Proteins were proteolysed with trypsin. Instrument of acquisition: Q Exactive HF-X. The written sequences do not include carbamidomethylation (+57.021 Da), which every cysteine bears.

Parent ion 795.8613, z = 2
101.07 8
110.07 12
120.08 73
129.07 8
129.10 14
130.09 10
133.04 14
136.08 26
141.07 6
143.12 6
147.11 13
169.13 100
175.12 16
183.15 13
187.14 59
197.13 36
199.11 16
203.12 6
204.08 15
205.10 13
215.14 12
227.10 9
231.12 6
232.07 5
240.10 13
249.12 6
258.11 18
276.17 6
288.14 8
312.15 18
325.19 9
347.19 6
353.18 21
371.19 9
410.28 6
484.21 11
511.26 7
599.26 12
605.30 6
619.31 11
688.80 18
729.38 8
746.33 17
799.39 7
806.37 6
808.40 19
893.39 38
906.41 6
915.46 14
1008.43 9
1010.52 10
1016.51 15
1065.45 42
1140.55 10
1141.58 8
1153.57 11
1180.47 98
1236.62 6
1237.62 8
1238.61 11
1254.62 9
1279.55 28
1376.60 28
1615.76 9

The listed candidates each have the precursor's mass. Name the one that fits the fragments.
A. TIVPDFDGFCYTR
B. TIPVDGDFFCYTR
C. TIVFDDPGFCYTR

B, sequence TIPVDGDFFCYTR. In terms of matched b and y ions, the counts are 9 for A, 12 for B and 7 for C.

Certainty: 90%
Fragment matches: 1180.47 -> y9, 120.08 -> Imm-F, 187.14 -> a2, 1065.45 -> y8, 893.39 -> y6, 197.13 -> b2-H2O, 1279.55 -> y10, 1376.60 -> y11, 136.08 -> Imm-Y, 688.80 -> y11²⁺, 312.15 -> int. PVD, 746.33 -> y5, 175.12 -> y1, 133.04 -> Imm-C(cam), 215.14 -> b2, 599.26 -> y4, 484.21 -> int. PVDGD, 1008.43 -> y7, 276.17 -> y2